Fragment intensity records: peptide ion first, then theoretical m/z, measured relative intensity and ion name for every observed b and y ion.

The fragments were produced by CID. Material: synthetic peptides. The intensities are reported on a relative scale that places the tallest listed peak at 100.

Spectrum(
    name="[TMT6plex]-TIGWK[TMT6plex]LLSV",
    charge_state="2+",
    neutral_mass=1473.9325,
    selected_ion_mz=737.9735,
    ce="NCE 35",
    ions=[(331.218,9,"b1"),(444.302,8,"b2"),(501.323,5,"b3"),(522.834,27,"b5^2+"),(572.868,1,"y8^2+"),(579.376,55,"b6^2+"),(635.918,100,"b7^2+"),(679.434,65,"b8^2+"),(687.403,5,"b4"),(788.544,7,"y5"),(974.624,4,"y6"),(1031.645,16,"y7"),(1044.661,1,"b5"),(1144.729,9,"y8")]
)

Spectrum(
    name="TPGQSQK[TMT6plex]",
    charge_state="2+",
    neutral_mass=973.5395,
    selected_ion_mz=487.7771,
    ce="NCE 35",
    ions=[(199.108,7,"b2"),(256.129,6,"b3"),(360.216,5,"y4^2+"),(376.276,43,"y1"),(384.188,30,"b4"),(388.727,8,"y5^2+"),(437.253,100,"y6^2+"),(471.220,21,"b5"),(504.334,32,"y2"),(591.366,97,"y3"),(599.278,5,"b6"),(719.425,10,"y4"),(776.446,25,"y5")]
)

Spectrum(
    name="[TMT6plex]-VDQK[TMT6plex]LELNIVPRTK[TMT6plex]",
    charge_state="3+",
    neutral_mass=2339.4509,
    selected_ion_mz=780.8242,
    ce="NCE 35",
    ions=[(329.239,7,"b1"),(365.742,6,"y4^2+"),(376.276,20,"y1"),(415.276,3,"y5^2+"),(444.266,30,"b2"),(465.295,4,"b4^2+"),(471.819,4,"y6^2+"),(477.323,7,"y2"),(521.837,6,"b5^2+"),(528.840,3,"y7^2+"),(572.324,13,"b3"),(585.382,41,"y8^2+"),(586.358,31,"b6^2+"),(633.424,100,"y3"),(642.900,18,"b7^2+"),(649.903,7,"y9^2+"),(699.922,70,"b8^2+"),(706.445,10,"y10^2+"),(730.477,32,"y4"),(756.464,35,"b9^2+"),(805.998,27,"b10^2+"),(829.546,11,"y5"),(885.074,11,"y11^2+"),(929.582,8,"b4"),(932.575,6,"b12^2+"),(942.630,10,"y6"),(949.104,59,"y12^2+"),(983.099,3,"b13^2+"),(1006.617,35,"y13^2+"),(1042.666,4,"b5"),(1056.673,35,"y7"),(1169.757,11,"y8"),(1171.709,18,"b6"),(1284.793,1,"b7"),(1298.799,4,"y9"),(1398.836,3,"b8"),(1411.883,3,"y10"),(1511.920,3,"b9"),(1610.988,4,"b10")]
)

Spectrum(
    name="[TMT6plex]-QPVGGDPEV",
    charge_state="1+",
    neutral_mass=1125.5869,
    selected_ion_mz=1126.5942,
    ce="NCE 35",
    ions=[(358.229,7,"b1"),(554.350,4,"b3"),(611.371,2,"b4"),(668.393,2,"b5"),(769.373,16,"y8"),(783.420,100,"b6"),(1009.515,7,"b8")]
)

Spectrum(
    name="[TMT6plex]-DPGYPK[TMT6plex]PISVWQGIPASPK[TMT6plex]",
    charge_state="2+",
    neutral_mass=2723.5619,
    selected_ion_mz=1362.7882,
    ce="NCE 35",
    ions=[(473.328,23,"y2"),(499.271,2,"b3"),(560.361,8,"y3"),(631.398,2,"y4"),(662.335,6,"b4"),(728.450,74,"y5"),(756.945,2,"b10^2+"),(841.534,2,"y6"),(849.985,2,"b11^2+"),(898.556,11,"y7"),(914.014,3,"b12^2+"),(942.525,9,"b13^2+"),(983.598,5,"y14^2+"),(999.067,7,"b14^2+"),(1026.615,4,"y8"),(1032.125,30,"y15^2+"),(1047.593,1,"b15^2+"),(1083.112,3,"b16^2+"),(1113.656,8,"y16^2+"),(1116.645,13,"b6"),(1126.628,3,"b17^2+"),(1142.167,1,"y17^2+"),(1175.154,2,"b18^2+"),(1190.693,100,"y18^2+"),(1212.694,17,"y9"),(1213.698,8,"b7"),(1311.762,3,"y10"),(1326.782,12,"b8"),(1398.794,10,"y11"),(1413.814,2,"b9"),(1511.878,1,"y12"),(1512.883,8,"b10"),(1608.931,17,"y13"),(1698.962,4,"b11"),(1827.021,5,"b12"),(1884.042,4,"b13"),(1997.126,29,"b14")]
)

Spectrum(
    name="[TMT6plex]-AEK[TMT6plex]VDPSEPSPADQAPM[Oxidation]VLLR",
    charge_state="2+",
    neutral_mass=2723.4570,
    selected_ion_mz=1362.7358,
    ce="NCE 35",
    ions=[(744.444,1,"y6"),(787.508,3,"b3"),(862.438,2,"y16^2+"),(886.576,5,"b4"),(943.539,10,"y8"),(1001.603,100,"b5"),(1148.114,2,"y19^2+"),(1162.596,2,"b18^2+"),(1185.688,1,"b7"),(1226.656,2,"y11"),(1275.680,2,"b20^2+"),(1313.688,4,"y12"),(1314.731,21,"b8"),(1410.741,11,"y13"),(1411.783,4,"b9"),(1498.815,1,"b10"),(1723.868,66,"y16"),(1781.932,22,"b13"),(1838.895,3,"y17"),(1909.991,1,"b14"),(1981.028,3,"b15")]
)

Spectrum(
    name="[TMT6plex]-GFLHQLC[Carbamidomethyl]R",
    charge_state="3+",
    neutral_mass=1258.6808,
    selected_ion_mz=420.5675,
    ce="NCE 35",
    ions=[(175.119,5,"y1"),(288.650,2,"y4^2+"),(335.150,12,"y2"),(342.705,43,"b4^2+"),(357.179,30,"y5^2+"),(406.734,45,"b5^2+"),(434.260,14,"b2"),(448.234,52,"y3"),(463.276,9,"b6^2+"),(543.292,5,"b7^2+"),(547.344,100,"b3"),(576.292,87,"y4"),(684.403,18,"b4"),(713.351,4,"y5")]
)

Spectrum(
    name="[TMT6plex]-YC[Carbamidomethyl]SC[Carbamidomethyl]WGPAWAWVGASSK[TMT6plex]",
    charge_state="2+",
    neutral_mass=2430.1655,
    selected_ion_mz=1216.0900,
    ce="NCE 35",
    ions=[(376.276,13,"y1"),(393.234,6,"b1"),(463.308,13,"y2"),(550.340,23,"y3"),(553.264,12,"b2"),(621.377,10,"y4"),(640.296,13,"b3"),(646.353,2,"y10^2+"),(678.398,82,"y5"),(694.880,1,"y11^2+"),(723.391,1,"y12^2+"),(777.467,52,"y6"),(800.327,44,"b4"),(896.446,2,"y14^2+"),(939.962,2,"y15^2+"),(963.546,100,"y7"),(986.406,61,"b5"),(1019.977,5,"y16^2+"),(1034.583,69,"y8"),(1043.428,76,"b6"),(1140.480,11,"b7"),(1220.662,5,"y9"),(1291.700,8,"y10"),(1388.752,70,"y11"),(1397.597,46,"b9"),(1445.774,70,"y12"),(1468.634,79,"b10"),(1631.853,22,"y13"),(1654.713,26,"b11"),(1753.782,44,"b12"),(1791.884,9,"y14"),(1810.803,11,"b13"),(1878.916,6,"y15"),(1881.840,13,"b14"),(1968.872,8,"b15")]
)

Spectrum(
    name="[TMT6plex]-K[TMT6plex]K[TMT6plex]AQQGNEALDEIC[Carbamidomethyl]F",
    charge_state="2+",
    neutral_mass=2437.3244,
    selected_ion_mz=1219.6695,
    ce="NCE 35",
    ions=[(587.428,2,"b1"),(721.956,9,"b7^2+"),(786.477,18,"b8^2+"),(821.996,17,"b9^2+"),(878.538,17,"b10^2+"),(926.459,3,"y14^2+"),(936.051,100,"b11^2+"),(944.686,3,"b2"),(1000.573,53,"b12^2+"),(1015.723,4,"b3"),(1057.115,37,"b13^2+"),(1137.130,9,"b14^2+"),(1143.782,5,"b4"),(1271.840,4,"b5"),(1442.905,2,"b7"),(1571.947,2,"b8"),(1642.984,2,"b9")]
)